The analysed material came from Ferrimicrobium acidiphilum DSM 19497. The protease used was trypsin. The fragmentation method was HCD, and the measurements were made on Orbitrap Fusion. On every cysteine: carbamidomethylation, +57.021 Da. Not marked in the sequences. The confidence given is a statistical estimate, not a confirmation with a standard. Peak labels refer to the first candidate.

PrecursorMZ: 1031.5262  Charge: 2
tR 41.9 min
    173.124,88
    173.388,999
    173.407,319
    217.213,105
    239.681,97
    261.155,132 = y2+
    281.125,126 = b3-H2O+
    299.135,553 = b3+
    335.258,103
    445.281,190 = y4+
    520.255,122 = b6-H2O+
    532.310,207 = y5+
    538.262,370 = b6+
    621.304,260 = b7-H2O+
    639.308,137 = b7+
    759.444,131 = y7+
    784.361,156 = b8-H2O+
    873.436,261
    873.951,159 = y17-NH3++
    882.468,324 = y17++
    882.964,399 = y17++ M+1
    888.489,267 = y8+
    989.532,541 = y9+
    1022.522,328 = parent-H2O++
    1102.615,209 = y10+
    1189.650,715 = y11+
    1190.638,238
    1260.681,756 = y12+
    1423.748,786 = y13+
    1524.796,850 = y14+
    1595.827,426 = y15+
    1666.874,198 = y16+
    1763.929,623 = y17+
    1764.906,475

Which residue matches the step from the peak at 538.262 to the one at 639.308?
A difference of 101.046 is observed; it matches threonine (T), residue mass 101.048.

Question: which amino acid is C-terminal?
Lysine (K)

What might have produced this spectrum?
1. PSNPAATYASLTENLSALNK | 99%

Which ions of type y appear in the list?
y2, y4, y5, y7, y8, y9, y10, y11, y12, y13, y14, y15, y16 and y17.

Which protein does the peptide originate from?
Lipoprotein (FEAC_17750, A0A0D8FT10), residues 92 to 111.